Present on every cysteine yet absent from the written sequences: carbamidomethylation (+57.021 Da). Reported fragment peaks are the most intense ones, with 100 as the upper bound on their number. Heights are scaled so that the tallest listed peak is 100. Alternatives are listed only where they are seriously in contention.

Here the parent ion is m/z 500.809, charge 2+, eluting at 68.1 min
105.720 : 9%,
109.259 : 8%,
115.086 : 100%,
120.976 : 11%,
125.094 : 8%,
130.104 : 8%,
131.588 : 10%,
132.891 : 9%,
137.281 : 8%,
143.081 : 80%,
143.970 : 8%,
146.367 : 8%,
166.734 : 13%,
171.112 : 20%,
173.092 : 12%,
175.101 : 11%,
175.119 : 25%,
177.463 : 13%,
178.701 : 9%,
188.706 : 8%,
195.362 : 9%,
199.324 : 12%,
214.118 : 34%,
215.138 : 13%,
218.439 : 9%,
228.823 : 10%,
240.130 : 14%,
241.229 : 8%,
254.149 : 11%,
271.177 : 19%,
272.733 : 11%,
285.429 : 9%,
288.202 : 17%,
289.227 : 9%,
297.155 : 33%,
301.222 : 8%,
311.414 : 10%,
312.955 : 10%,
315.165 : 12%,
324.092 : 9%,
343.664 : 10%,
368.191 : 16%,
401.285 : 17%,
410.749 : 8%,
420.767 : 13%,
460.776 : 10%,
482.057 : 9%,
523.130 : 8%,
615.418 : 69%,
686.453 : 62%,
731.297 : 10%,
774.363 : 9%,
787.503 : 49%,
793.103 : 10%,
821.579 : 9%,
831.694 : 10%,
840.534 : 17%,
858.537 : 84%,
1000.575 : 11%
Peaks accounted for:
115.086	a1
143.081	b1
173.092	int AT
175.119	y1
214.118	b2
215.138	int LT
271.177	y2-NH3
288.202	y2
297.155	b3-H2O
315.165	b3
368.191	b4-H2O
401.285	y3
420.767	y8-H2O(2+)
615.418	y5
686.453	y6
787.503	y7
840.534	y8-H2O
858.537	y8
Call: [Carbamyl]-VATALTLLR (high)
Modified residues: carbamylation on the N-terminus
Molecular formula: C44H81N13O13
Calculated mass: 999.6077 Da
Bond coverage: 7 of 8
Protein: Cytochrome P450 4A11 (CYP4A11, Q02928)
Residues: 469-477
Species: Homo sapiens

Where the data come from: The sample was taken from Homo sapiens. Protease used: trypsin. Fragmented using HCD.